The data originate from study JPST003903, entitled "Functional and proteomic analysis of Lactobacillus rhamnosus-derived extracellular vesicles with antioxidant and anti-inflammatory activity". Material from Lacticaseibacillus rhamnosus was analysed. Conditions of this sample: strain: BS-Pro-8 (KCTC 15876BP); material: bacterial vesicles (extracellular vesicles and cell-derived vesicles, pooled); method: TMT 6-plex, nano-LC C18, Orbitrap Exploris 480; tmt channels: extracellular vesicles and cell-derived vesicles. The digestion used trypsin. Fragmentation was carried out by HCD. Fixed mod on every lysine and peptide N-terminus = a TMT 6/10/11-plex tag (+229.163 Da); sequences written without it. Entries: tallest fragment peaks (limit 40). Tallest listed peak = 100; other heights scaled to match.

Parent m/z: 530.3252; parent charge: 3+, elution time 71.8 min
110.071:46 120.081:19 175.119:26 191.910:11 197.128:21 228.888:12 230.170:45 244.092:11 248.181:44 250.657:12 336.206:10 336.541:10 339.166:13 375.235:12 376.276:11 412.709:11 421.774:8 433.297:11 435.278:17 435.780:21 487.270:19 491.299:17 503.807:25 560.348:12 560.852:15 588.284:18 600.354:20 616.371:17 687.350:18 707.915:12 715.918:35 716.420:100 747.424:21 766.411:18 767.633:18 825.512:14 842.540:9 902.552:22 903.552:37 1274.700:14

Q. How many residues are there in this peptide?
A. 9 residues long.

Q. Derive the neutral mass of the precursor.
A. The calculation (m/z − 1.00728) × 3 returns 1587.954 Da.

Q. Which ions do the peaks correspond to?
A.
175.12: y1 +R
842.54: y5
421.77: y5++
616.37: y8++ +EIF
487.27: b2 +QE
600.35: b3 +I
747.42: b4 +F
825.51: y5-NH3
120.08: imm. F
230.17: whole tag

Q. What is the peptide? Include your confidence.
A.
  QEIFPVNKR | 99%
Further peaks fit a co-eluting peptide: DDQVHYIDLSR/3 at m/z 530.61, with y3 375.24, b3 588.28, b4 687.35, y6 766.41